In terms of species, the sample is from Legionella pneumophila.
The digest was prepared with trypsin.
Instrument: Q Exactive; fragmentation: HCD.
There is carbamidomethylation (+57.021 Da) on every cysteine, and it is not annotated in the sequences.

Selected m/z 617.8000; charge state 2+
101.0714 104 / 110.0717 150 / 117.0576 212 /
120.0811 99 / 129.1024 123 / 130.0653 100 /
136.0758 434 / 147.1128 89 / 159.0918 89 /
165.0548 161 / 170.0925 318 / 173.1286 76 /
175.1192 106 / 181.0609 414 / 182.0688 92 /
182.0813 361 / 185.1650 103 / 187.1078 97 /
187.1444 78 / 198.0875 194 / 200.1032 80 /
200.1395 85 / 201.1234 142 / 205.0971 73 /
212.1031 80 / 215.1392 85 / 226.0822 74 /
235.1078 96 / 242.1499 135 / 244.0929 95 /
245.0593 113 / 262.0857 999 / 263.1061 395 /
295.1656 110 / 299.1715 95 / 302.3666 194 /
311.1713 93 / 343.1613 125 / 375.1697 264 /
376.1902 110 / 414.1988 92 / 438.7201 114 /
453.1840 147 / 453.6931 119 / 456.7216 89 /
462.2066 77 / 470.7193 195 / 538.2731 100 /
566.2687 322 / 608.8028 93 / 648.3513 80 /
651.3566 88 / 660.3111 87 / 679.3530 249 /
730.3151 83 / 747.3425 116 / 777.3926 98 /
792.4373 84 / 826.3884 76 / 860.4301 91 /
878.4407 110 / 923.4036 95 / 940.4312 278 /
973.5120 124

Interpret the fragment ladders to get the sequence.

The precursor appears at m/z 617.8000 with charge 2+; its neutral mass is 1233.585 Da.

y series, C-terminal residue first, counted from water plus a proton (19.018):
y1 182.0813: +163.0635 = Y
y2 295.1656: +113.0843 = L/I
y 660.3111: +365.1455 = an unassigned stretch
y 747.3425: +87.0314 = S
y 860.4301: +113.0876 = L/I
y 973.5120: +113.0819 = L/I
Subtract the last y ion from the whole peptide (MH+): 261.08 = a gap that could be C(+57.02) + T, or M(+15.99) + N

Here is the b series, read from the N-terminus and starting from a proton (1.007):
b2 262.0857: +261.0784 = a gap that could be C(+57.02) + T, or M(+15.99) + N
b3 375.1697: +113.0840 = L/I
b 826.3884: +451.2187 = an unassigned stretch
b 940.4312: +114.0428 = N
MH+ less water exceeds the last b ion by 276.15, corresponding to a gap that could be L/I + Y

From b 826.3884, y 660.3111 and the neutral mass: 251.10 = a gap that could be H + N

Putting the steps together: {261.0784}LLS{251.10}NLY. This is not a full sequence. I and L are not distinguished.

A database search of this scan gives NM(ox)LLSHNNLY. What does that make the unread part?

NM(ox) weighs 261.078, for the gap of 261.0784.
HN weighs 251.102, for the gap of 251.10.
Peptide mass: 1233.581 Da (calculated).

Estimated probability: 0.99
Marked peaks:
Imm-H 110.0717
Imm-Y 136.0758
y1 182.0813
b2-CH4SO 198.0875
b2-NH3 245.0593
b2 262.0857
y2 295.1656
b3-CH4SO 311.1713
b3 375.1697
int SHNN 453.1840
b8-NH3^2 462.2066
b8^2 470.7193
b6-CH4SO 648.3513
y5 660.3111
y6-NH3 730.3151
y6 747.3425
b7 826.3884
y7 860.4301
b8-NH3 923.4036
b8 940.4312
y8 973.5120